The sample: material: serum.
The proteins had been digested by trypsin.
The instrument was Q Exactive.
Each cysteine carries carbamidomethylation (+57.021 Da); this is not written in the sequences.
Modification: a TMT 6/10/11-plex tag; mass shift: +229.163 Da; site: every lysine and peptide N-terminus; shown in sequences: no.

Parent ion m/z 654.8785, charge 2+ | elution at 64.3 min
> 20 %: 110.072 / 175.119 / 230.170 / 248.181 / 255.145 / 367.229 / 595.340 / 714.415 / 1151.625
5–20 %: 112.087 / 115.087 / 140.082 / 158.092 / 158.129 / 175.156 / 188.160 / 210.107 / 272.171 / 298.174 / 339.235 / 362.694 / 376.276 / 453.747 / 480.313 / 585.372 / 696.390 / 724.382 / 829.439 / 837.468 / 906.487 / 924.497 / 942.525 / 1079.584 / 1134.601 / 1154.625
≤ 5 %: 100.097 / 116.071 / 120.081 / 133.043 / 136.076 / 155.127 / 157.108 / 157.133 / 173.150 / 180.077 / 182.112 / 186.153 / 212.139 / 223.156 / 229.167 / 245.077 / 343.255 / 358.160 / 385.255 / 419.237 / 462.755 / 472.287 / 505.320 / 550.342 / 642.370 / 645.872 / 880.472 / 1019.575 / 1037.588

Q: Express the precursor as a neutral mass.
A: Computed: 1307.742 Da. Method: (m/z − 1.00728) × 2.

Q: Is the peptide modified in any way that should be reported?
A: No modifications to list.

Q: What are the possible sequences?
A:
1) HIDELSLPR (99%)

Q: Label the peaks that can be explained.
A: 175.12 y1, 272.17 y2, 385.26 y3, 472.29 y4, 585.37 y5, 714.42 y6, 829.44 y7, 942.53 y8, 367.23 b1, 480.31 b2, 595.34 b3, 724.38 b4, 362.69 b4++, 837.47 b5, 419.24 b5++, 924.50 b6, 462.76 b6++, 1037.59 b7, 157.11 y1-H2O, 158.09 y1-NH3, 255.15 y2-NH3, 906.49 b6-H2O, 453.75 b6-H2O++, 1019.58 b7-H2O, 339.24 a1, 696.39 a4, 645.87 parent-H2O++, 245.08 int(DE), 298.17 int(SLP), 358.16 int(IDE), 110.07 imm(H), 112.09 imm(R-NH3), 230.17 intact tag

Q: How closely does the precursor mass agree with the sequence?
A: The m/z should be 654.8773 in theory, so the error is +1.8 ppm.